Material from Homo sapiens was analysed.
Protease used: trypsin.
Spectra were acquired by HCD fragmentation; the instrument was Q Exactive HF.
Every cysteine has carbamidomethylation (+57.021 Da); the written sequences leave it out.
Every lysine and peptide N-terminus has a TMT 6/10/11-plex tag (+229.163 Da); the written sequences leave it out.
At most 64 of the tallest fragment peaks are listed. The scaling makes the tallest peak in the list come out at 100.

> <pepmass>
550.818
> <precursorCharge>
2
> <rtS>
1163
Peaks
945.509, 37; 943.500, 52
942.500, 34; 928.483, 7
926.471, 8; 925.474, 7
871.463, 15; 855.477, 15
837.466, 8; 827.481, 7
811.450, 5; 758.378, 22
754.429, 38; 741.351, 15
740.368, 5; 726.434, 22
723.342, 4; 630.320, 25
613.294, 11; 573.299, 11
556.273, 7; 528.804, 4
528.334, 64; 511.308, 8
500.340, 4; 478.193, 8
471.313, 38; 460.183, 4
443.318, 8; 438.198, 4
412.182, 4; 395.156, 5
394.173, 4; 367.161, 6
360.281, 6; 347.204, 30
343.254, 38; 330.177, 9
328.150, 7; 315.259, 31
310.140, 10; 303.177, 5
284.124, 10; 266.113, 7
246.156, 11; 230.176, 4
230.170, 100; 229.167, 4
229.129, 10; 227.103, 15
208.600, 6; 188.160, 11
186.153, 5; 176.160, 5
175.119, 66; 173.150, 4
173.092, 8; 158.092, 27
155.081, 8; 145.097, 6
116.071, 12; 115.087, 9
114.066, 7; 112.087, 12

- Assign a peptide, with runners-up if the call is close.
  LQGPETAR
Estimated probability: 0.99

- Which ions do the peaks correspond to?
  intact tag (230.170) | y1 (175.119) | b3 (528.334) | b1 (343.254) | b2 (471.313) | b5 (754.429) | a1 (315.259) | y3 (347.204) | y1-NH3 (158.092) | y6 (630.320) | a5 (726.434) | y7 (758.378) | b6 (855.477) | PE internal (227.103) | y7-NH3 (741.351) | imm. R-NH3 (112.087) | y5 (573.299) | y2 (246.156) | y6-NH3 (613.294) | PET-H2O internal (310.140) | y2-NH3 (229.129) | GPE internal (284.124) | y3-NH3 (330.177) | a2 (443.318) | TA internal (173.092) | b6-H2O (837.466) | b3-NH3 (511.308) | GP internal (155.081) | a6 (827.481) | y5-NH3 (556.273) | GPE-H2O internal (266.113) | PET internal (328.150) | TA-CO internal (145.097) | y7-H2O (740.368) | a3 (500.340) | QGPE internal (412.182)

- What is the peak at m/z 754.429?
  The identity of the m/z 754.429 peak is b5: the first 5 residues (LQGPE), charge 1+.

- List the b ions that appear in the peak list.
  b1, b2, b3, b5 and b6.

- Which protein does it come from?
  Glycerol-3-phosphate dehydrogenase [NAD(+)], cytoplasmic (GPD1, P21695), residues 297 to 304.